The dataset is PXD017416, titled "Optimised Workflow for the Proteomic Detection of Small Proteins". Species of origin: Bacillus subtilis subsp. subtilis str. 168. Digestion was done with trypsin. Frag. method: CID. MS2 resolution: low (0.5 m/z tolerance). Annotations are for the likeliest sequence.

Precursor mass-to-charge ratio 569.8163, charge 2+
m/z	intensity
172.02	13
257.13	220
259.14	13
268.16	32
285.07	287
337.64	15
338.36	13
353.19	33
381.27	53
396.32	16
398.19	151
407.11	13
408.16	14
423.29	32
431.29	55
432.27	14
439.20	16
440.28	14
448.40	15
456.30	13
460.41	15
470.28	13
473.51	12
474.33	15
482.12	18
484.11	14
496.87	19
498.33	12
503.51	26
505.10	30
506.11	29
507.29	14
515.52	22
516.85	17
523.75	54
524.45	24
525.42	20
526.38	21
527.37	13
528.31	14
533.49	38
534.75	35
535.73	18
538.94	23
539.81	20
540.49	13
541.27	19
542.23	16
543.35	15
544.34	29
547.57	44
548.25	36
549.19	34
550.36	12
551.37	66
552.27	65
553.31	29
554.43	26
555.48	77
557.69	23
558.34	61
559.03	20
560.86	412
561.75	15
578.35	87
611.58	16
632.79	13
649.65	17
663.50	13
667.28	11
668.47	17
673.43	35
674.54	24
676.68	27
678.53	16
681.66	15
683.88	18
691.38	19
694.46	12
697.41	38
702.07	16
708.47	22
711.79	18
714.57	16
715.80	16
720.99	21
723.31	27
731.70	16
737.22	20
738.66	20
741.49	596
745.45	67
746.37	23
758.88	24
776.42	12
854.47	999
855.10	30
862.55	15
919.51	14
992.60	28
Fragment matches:
y(4): 431.29
y(5) +F: 578.35
y(6) +Y: 741.49
y(7) +I: 854.47
b(2) +[Carbamidomethyl]-NL: 285.07
b(3) +I: 398.19
b(5) +YF: 708.47
b(8) +GNL: 992.60
b(2)-NH3: 268.16
b(3)-NH3: 381.27
b(4)-NH3: 544.34
a(2): 257.13
precursor-H2O++: 560.86
y(4) 13C: 432.27
Candidate: [Carbamidomethyl]-NLIYFGNLK - 80%
Neutral mass: 1137.618 Da